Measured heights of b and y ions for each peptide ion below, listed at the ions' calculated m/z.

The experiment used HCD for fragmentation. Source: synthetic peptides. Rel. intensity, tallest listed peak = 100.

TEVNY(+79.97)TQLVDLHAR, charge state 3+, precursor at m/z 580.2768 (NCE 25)
175.119 5 y1
192.111 1 y3^2
231.098 57 b2
246.156 4 y2
248.653 2 y4^2
306.167 3 y5^2
330.166 6 b3
355.701 8 y6^2
383.215 12 y3
412.243 3 y7^2
496.299 10 y4
526.796 7 y9^2
611.326 49 y5
648.311 13 y10^2
687.239 5 b5
705.332 56 y11^2
710.394 28 y6
754.867 100 y12^2
819.388 19 y13^2
823.478 16 y7
916.345 10 b7
951.537 6 y8
1029.429 5 b8
1052.585 8 y9

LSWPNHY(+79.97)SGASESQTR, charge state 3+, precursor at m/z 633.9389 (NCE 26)
175.119 1 y1
201.123 15 b2
276.167 1 y2
354.170 3 y6^2
404.225 3 y3
491.257 15 y4
597.242 1 b10^2
620.300 10 y5
651.759 7 y11^2
707.332 15 y6
708.781 6 y12^2
748.796 16 b13^2
757.307 100 y13^2
835.390 5 y8
850.347 39 y14^2
893.863 28 y15^2
922.422 4 y9
1122.440 1 b9
1165.452 1 y10
1193.478 3 b10

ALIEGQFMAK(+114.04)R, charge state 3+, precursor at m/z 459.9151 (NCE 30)
175.119 22 y1
185.128 43 b2
244.651 2 y3^2
298.213 7 b3
310.171 4 y4^2
383.705 6 y5^2
417.257 24 y2
427.255 5 b4
447.734 3 y6^2
476.245 8 y7^2
488.294 100 y3
540.766 8 y8^2
597.308 9 y9^2
602.313 2 b10^2
612.335 6 b6
619.334 88 y4
759.404 4 b7
766.403 83 y5
894.461 10 y6
951.483 59 y7
1080.526 16 y8

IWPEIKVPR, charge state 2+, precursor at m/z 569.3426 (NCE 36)
175.119 6 y1
272.172 32 y2
300.171 9 b2
306.713 3 y5^2
371.240 12 y3
419.761 56 y7^2
499.335 19 y4
512.801 4 y8^2
612.419 36 y5
741.462 15 y6
838.515 100 y7